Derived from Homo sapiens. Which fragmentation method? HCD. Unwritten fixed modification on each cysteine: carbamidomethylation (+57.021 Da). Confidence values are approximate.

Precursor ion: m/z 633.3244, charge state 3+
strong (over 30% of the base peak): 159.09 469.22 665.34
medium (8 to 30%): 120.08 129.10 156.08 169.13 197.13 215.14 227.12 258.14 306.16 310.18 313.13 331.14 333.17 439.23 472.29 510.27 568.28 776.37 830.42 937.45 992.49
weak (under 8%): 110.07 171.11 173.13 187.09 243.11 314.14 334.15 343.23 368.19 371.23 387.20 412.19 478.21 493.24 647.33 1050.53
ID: GSWFLTGVLGSQPVGGQAH
Reliability: confident, 99%
Close rivals: none in contention
PTMs: none
Formula: C86H128N24O25
Monoisotopic mass: 1896.9482 Da
Mass error: +1.6 ppm
Matched intensity: 83%
Bond coverage: 10 of 18
Protein: Vitamin K-dependent protein Z (PROZ, P22891)
Protein positions: 363-381
Fragment matches: y7 (665.34); imm W (159.09); y5 (469.22); y1 (156.08); b3-H2O (313.13); y7++ (333.17); int(LT) (215.14); y10 (937.45); int(PV-CO) (169.13); y6 (568.28); int(PVGGQA) (510.27); int(TGV) (258.14); int(PV) (197.13); b3 (331.14); y8-NH3 (776.37); y2 (227.12); imm F (120.08); b8-H2O (830.42); int(WF-CO) (306.16); int(PVGGQ) (439.23); y4 (412.19); imm H (110.07); y11 (1050.53); b4 (478.21); int(LG) (171.11); int(WF) (334.15); int(LTGV) (371.23); int(GGQ) (243.11)